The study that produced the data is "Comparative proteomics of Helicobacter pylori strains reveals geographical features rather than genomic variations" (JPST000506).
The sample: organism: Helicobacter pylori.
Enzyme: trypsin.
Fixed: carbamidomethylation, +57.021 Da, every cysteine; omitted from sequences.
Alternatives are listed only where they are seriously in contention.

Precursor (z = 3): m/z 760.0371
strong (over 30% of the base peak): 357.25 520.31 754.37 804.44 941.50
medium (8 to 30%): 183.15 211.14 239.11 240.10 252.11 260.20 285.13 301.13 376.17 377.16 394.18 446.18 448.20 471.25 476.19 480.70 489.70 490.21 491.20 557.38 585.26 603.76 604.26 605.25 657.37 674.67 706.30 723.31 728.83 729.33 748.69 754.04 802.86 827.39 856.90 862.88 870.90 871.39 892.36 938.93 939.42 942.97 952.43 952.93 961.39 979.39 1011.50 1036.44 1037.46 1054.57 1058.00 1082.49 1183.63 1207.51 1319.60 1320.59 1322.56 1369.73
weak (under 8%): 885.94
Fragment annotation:
| m/z | ion |
|---|---|
| 183.15 | internal PI-CO |
| 211.14 | internal PI |
| 239.11 | b2-H2O |
| 240.10 | b2-NH3 |
| 252.11 | internal HN |
| 260.20 | y2 |
| 285.13 | internal HF |
| 301.13 | internal HY |
| 357.25 | y3 |
| 376.17 | b3-H2O |
| 377.16 | b3-NH3 |
| 394.18 | b3 |
| 446.18 | b8-H2O(2+) |
| 448.20 | internal FHY |
| 471.25 | y7(2+) |
| 489.70 | b9-H2O(2+) |
| 490.21 | b4-H2O |
| 491.20 | b4-NH3 |
| 520.31 | y4 |
| 585.26 | internal HFHY |
| 603.76 | b11-H2O(2+) |
| 604.26 | b5-H2O |
| 605.25 | b5-NH3 |
| 657.37 | y5 |
| 674.67 | y17(3+) |
| 706.30 | b6-NH3 |
| 723.31 | b6 |
| 728.83 | b13-H2O(2+) |
| 729.33 | b13-NH3(2+) |
| 754.04 | p-H2O(3+) |
| 754.37 | p-NH3(3+) |
| 802.86 | b14-NH3(2+) |
| 804.44 | y6 |
| 870.90 | b15-H2O(2+) |
| 871.39 | b15-NH3(2+) |
| 885.94 | y15(2+) |
| 892.36 | b8-NH3 |
| 941.50 | y7 |
| 942.97 | y16(2+) |
| 952.43 | b16-H2O(2+) |
| 952.93 | b16-NH3(2+) |
| 979.39 | b9-NH3 |
| 1011.50 | y17(2+) |
| 1054.57 | y8 |
| 1058.00 | b18-NH3(2+) |
| 1183.63 | y9 |
| 1207.51 | b11-NH3 |
| 1319.60 | b12-H2O |
| 1320.59 | b12-NH3 |
| 1369.73 | y11 |
First choice: QQHNNTGESVELHFHYPIK (confidence 99%)
Chemical formula: C101H148N30O31
Monoisotopic mass: 2277.0927 Da
Precursor error: -1.4 ppm
Backbone bonds with an ion: 13 of 18
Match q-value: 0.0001
Precursor neutral mass: 2277.089 Da
Order taken from the database: N5-T6, G7-E8, S9-V10, I18-K19